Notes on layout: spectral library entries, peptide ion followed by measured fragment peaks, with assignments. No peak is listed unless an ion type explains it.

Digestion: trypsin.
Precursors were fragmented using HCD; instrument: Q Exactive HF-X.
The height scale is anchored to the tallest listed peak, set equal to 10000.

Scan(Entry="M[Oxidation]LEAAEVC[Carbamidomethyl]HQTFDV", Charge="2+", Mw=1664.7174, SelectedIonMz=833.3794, mz_array=[110.073, 120.083, 197.131, 233.136, 261.131, 326.176, 390.175, 397.211, 461.214, 532.247, 634.783, 661.308, 746.356, 888.383, 906.389, 1005.453, 1134.498, 1205.536, 1276.575, 1405.627], intensity_array=[991, 3518, 1582, 10000, 8518, 1288, 8358, 960, 2399, 869, 862, 1134, 1094, 1168, 1236, 1276, 1302, 2596, 3020, 1772], ion=["immonium H", "immonium F", "b2-CH4SO", "a2", "b2", "b3-CH4SO", "b3", "b4-CH4SO", "b4", "b5", "b11-H2O^2", "b6", "y6", "y7-H2O", "y7", "y8", "y9", "y10", "y11", "y12"])
Confidence: very high, 99%

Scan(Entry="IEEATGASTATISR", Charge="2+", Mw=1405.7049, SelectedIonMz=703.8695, mz_array=[102.057, 158.095, 173.095, 175.121, 201.090, 215.142, 241.085, 243.137, 259.096, 262.155, 284.128, 302.139, 312.123, 330.134, 372.182, 375.240, 415.225, 443.220, 476.289, 482.761, 509.274, 526.262, 547.328, 648.377, 694.865, 735.410, 806.449, 863.470, 964.518, 1017.538, 1035.558, 1146.592, 1164.601, 1293.648], intensity_array=[572, 1067, 631, 5813, 809, 6263, 407, 9631, 1335, 1422, 800, 538, 507, 1655, 3987, 701, 455, 1551, 1276, 408, 378, 480, 1428, 1936, 730, 5944, 2788, 10000, 7823, 400, 4333, 809, 4598, 720], ion=["immonium E", "y1-NH3", "internal AT", "y1", "internal EA", "a2", "internal EE-H2O", "b2", "internal EE", "y2", "internal EAT-H2O", "internal EAT", "internal EEA-H2O", "internal EEA", "b3", "y3", "a4", "b4", "y4", "y10^2", "y11-H2O^2", "b5-H2O", "y5", "y6", "precursor-H2O^2", "y7", "y8", "y9", "y10", "y11-H2O", "y11", "y12-H2O", "y12", "y13"])
Confidence: very high, 99%

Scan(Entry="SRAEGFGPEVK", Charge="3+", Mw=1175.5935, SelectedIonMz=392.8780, mz_array=[120.083, 129.104, 130.088, 147.115, 236.645, 246.185, 265.156, 284.128, 302.153, 357.219, 444.226, 472.284, 501.248, 529.305, 620.323, 648.319], intensity_array=[10000, 1188, 728, 1348, 1152, 1223, 454, 807, 386, 486, 648, 1285, 2839, 2400, 486, 386], ion=["immonium F", "y1-H2O", "y1-NH3", "y1", "y4^2", "y2", "y5^2", "internal GPE", "internal FGP", "y3-H2O", "b4", "y4", "b5", "y5", "a6", "b6"])
Confidence: very high, 99%